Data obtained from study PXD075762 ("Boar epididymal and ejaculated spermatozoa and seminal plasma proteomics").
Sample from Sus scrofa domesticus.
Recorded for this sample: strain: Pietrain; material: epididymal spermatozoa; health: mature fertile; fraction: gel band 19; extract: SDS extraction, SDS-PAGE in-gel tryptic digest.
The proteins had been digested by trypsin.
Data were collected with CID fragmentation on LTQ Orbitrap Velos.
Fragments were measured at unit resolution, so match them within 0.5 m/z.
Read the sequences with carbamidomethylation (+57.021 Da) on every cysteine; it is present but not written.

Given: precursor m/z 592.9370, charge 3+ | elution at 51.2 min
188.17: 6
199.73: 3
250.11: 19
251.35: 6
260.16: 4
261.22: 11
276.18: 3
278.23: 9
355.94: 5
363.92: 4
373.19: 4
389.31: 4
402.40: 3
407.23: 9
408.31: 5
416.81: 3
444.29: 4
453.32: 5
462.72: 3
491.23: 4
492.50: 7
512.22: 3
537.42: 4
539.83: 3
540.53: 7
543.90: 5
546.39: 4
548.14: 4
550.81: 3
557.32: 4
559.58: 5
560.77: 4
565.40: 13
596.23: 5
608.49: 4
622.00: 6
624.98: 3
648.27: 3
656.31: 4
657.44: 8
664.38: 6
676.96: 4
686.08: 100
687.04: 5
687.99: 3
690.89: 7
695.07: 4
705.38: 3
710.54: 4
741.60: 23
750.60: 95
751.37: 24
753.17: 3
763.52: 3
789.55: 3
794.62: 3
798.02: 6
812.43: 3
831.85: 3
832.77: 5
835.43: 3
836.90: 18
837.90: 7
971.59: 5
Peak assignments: [(250.11, "a(2)"), (261.22, "b(2)-NH3"), (278.23, "b(2)"), (407.23, "b(3)"), (657.44, "y(10)++"), (686.08, "y(11)++"), (741.60, "y(12)-H2O++"), (750.60, "y(12)++")]
Sequence: NYEGAYREWFQKEG (0.99)
Calculated mass: 1775.7903 Da
Mass error: -0.7 ppm
Intensity explained: 49%
Bond coverage: 3 of 13
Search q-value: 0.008